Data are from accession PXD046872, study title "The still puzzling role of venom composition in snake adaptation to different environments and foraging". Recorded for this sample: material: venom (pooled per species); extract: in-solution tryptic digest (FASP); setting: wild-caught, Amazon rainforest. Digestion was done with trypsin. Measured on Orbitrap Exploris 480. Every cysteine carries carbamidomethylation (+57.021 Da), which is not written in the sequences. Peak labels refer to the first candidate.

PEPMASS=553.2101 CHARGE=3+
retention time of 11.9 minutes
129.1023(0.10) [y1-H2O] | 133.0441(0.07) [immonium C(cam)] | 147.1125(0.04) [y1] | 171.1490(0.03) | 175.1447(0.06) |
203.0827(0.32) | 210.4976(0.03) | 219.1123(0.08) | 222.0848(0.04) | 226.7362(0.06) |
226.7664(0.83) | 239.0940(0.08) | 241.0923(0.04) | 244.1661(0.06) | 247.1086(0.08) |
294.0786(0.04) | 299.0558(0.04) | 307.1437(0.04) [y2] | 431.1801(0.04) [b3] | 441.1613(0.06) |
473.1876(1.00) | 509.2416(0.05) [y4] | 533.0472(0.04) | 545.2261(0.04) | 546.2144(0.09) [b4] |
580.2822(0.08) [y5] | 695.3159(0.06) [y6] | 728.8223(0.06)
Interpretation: NCRDPCCDATTCK
Confidence: good
PTMs: only the fixed ones | Elemental formula: C60H100N22O25S4 | Monoisotopic mass: 1656.6113 Da | Precursor error: -1.7 ppm | Precursor neutral mass: 1656.608 Da | Peptide ends: one end was not made by the enzyme | Order taken from the database: N1-R3, P5-C7